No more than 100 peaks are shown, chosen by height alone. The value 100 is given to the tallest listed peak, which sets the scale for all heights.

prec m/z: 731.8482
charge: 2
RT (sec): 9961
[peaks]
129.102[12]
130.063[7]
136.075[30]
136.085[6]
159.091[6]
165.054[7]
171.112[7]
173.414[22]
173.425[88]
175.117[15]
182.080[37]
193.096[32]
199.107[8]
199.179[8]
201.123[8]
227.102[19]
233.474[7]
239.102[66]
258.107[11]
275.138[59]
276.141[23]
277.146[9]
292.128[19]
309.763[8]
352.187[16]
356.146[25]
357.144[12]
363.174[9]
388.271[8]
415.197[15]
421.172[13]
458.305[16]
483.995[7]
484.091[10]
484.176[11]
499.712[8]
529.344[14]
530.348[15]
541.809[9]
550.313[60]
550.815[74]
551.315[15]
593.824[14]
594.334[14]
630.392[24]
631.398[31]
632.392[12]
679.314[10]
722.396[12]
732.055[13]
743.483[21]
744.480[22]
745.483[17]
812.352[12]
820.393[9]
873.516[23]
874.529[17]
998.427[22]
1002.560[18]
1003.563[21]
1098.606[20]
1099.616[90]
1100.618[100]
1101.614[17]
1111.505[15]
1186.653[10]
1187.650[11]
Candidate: YQELYDWLIGY 99%
Modifications: none
Elemental formula: C72H95N13O20
Explained intensity: 17%
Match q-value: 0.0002
Order taken from the database: Y1-Q2, L4-D6
Peak labels:
y2	239.10
y1	182.08
Imm-Y	136.08
b7	998.43
b2	292.13
y3	352.19
b8	1111.51
b3	421.17
b6	812.35
b5-18	679.31
Imm-W	159.09

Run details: Conditions of this sample: material: cell lysate; treatment: vehicle (DMSO); time: 4 h. The protease used was trypsin. The instrument was Orbitrap Fusion.